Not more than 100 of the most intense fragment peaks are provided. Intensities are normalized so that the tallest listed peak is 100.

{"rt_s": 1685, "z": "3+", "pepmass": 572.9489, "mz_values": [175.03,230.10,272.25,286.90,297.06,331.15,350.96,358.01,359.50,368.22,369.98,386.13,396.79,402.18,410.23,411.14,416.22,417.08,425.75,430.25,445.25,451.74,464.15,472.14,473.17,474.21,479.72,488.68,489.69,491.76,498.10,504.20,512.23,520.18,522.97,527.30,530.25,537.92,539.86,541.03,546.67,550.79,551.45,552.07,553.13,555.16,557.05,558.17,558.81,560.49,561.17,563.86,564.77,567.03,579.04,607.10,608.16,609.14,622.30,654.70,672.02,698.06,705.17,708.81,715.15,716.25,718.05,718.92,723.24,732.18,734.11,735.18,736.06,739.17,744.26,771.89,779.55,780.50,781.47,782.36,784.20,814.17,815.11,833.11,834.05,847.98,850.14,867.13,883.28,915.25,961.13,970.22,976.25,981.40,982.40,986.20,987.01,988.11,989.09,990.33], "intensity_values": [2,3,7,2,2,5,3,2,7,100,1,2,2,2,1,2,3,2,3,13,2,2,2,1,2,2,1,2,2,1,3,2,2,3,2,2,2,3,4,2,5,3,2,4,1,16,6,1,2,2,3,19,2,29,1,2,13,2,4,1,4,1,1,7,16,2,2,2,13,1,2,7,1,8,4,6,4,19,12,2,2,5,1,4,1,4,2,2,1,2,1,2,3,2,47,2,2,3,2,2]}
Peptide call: (tmt)-AGSYMQDYGSRPR (99%)
Mods: a TMT 6/10/11-plex tag on the N-terminus | Chemical formula: C70[13C]4H114N21[15N]O23S | Theoretical neutral mass: 1715.8252 Da | Precursor error: -0.2 ppm | Bonds covered: 7 of 12 | Species: Mus musculus | Precursor neutral mass: 1715.825 Da | Residues whose order the peaks leave open: G2-S3, Q6-D7, Y8-R11
Peak identities:
368.22 y6^2
982.40 b7
567.03 prec-H2O^3
555.16 y9^2 or y5-NH3
608.16 b4
723.24 b11^2
739.17 b5
708.81 y12^2
735.18 y6
771.89 b12^2
445.25 b3
609.14 b4 M+1
736.06 y6 M+1

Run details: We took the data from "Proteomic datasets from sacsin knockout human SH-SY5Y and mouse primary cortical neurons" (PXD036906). Sample from Mus musculus. Enzymatic digestion was performed using trypsin. Acquired with CID fragmentation. Fragments were measured at unit resolution, so match them within 0.5 m/z.